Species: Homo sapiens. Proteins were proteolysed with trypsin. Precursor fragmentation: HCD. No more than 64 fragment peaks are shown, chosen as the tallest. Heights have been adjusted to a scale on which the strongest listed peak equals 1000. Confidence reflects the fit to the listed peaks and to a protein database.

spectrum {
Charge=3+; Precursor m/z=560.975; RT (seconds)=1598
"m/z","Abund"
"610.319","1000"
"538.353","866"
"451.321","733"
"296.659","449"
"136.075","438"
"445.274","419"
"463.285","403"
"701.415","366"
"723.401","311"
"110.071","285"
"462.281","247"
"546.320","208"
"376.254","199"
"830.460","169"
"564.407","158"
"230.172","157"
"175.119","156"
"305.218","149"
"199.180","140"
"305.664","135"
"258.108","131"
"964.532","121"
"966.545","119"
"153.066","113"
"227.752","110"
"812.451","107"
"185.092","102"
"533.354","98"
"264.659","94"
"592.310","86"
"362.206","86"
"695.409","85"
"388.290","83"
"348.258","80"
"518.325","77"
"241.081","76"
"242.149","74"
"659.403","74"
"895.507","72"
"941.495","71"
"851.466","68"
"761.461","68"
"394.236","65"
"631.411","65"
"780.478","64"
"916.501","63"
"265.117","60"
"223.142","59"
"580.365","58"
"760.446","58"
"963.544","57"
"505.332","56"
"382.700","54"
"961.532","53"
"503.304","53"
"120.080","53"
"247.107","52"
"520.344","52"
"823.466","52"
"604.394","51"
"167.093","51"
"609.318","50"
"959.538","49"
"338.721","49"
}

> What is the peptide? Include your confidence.
[TMTpro]-ASM[Oxidation]LQEYSK[TMTpro]
Chance of being right: 0.99

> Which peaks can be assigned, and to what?
ion	m/z
imm(Y)	136.075
LQ internal	242.149
QE internal	258.108
intact tag	305.218
a1	348.258
b1	376.254
b2-H2O	445.274
y1	451.321
b2	463.285
y2-H2O	520.344
y2	538.353
b3-CH4SO	546.320
b3-H2O	592.310
b3	610.319
b4-CH4SO	659.403
a4	695.409
y3	701.415
b4	723.401
y4-H2O	812.451
a5	823.466
y4	830.460
b5	851.466
y5-NH3	941.495

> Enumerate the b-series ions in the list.
b1, b2, b3, b4 and b5.